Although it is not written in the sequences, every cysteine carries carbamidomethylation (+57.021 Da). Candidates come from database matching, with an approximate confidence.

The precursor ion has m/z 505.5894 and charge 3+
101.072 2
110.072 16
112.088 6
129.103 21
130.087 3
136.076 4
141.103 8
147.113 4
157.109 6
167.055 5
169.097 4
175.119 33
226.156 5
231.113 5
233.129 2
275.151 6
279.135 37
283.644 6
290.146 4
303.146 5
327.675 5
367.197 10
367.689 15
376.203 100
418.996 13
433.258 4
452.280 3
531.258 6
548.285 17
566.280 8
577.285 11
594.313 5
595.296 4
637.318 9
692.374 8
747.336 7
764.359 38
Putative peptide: RYIDTDPAHRDR
Confidence: 0.99
Modifications: none
Elemental formula: C63H99N23O21
Calculated mass: 1513.7386 Da
Error: +5.1 ppm
Matched intensity: 72%
Cleavages seen: 6 of 11
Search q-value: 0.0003
Explained peaks:
ion	m/z
immonium H	110.072
immonium R-NH3	112.088
immonium Y	136.076
internal-PA-CO	141.103
y1-H2O	157.109
internal-PA	169.097
y1	175.119
y4-NH3 2+	283.644
y2	290.146
b2-NH3	303.146
y5 2+	327.675
y6-H2O 2+	367.197
y6-NH3 2+	367.689
y6 2+	376.203
b3	433.258
b4-NH3	531.258
b4	548.285
y4-NH3	566.280
internal-PAHRD	577.285
y5-NH3	637.318
b6-NH3	747.336
b6	764.359

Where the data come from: The analysed material came from Equus caballus. Methodological study optimising the collection and processing of equine synovial fluid for NMR metabolomics and LC-MS/MS proteomics. The proteomics part tests reproducibility of native synovial fluid digestion versus ProteoMiner bead enrichment, on-bead digestion, and the addition of a Lys-C pre-digestion step before trypsin, with replicate digests. Experimental condition: material: synovial fluid; digestion: Lys-C then trypsin. Enzyme used for proteolysis: trypsin. The instrument in this experiment was Q Exactive.